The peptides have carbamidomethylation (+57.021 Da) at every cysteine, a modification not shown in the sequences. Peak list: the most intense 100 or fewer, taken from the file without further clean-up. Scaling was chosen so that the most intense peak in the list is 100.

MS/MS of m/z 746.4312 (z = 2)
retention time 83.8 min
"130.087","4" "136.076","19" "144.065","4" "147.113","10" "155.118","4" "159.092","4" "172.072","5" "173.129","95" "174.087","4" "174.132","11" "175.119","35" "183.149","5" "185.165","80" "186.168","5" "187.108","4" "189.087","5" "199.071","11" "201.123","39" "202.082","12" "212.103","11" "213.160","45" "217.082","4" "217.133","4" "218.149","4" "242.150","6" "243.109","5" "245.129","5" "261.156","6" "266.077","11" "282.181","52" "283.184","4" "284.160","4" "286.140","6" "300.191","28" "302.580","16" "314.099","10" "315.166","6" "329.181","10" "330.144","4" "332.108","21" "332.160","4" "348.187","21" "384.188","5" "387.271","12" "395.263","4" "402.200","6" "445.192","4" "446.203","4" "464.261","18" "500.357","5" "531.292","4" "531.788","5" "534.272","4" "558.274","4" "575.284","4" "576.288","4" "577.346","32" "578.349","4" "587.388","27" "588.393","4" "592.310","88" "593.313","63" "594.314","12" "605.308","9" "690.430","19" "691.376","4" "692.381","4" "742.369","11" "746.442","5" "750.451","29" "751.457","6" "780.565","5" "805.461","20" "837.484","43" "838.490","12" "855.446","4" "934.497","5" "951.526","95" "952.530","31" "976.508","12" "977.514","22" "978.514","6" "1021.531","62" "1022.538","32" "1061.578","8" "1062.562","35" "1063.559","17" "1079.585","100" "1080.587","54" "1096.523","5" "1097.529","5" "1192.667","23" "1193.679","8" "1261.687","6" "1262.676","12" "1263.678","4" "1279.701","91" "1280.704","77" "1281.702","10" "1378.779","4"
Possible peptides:
  IVSIQNSYSLLVR [99%]
Molecular formula: C67H114N18O20; Monoisotopic mass: 1490.8457 Da; Backbone bonds with an ion: 11 of 12; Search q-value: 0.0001; Order not shown by the fragments: L11-V12
Identified fragments:
  136.08 imm(Y)
  174.09 NS-CO internal
  175.12 y1
  185.17 a2
  186.17 a2 isotope
  187.11 VS internal
  202.08 NS internal
  213.16 b2
  242.15 IQ internal
  243.11 QN internal
  282.18 b3-H2O
  283.18 b3-H2O isotope
  300.19 b3
  329.18 SIQ internal
  387.27 y3
  395.26 b4-H2O
  500.36 y4
  531.29 y9-H2O²⁺
  531.79 y9-NH3²⁺
  587.39 y5
  588.39 y5 isotope
  750.45 y6
  751.46 y6 isotope
  837.48 y7
  838.49 y7 isotope
  934.50 y8-NH3
  951.53 y8
  952.53 y8 isotope
  1061.58 y9-H2O
  1062.56 y9-NH3
  1063.56 y9-NH3 isotope
  1079.59 y9
  1080.59 y9 isotope
  1192.67 y10
  1193.68 y10 isotope
  1261.69 y11-H2O
  1262.68 y11-NH3
  1263.68 y11-NH3 isotope
  1279.70 y11
  1280.70 y11 isotope
  1281.70 y11 2nd isotope
  1378.78 y12
Probably co-isolated: TVNSLGDLVPFSNK (2+, m/z 745.90): y1 147.11, b2 201.12, y2 261.16, b3 315.17, y3 348.19, b4 402.20, y5 592.31, y6 691.38, y9 976.51

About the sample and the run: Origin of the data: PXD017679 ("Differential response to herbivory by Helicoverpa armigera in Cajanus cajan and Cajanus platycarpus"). Sampled organism(s): Cajanus cajan. Conditions of this sample: material: leaf. Enzyme: trypsin. The data come from Q Exactive HF.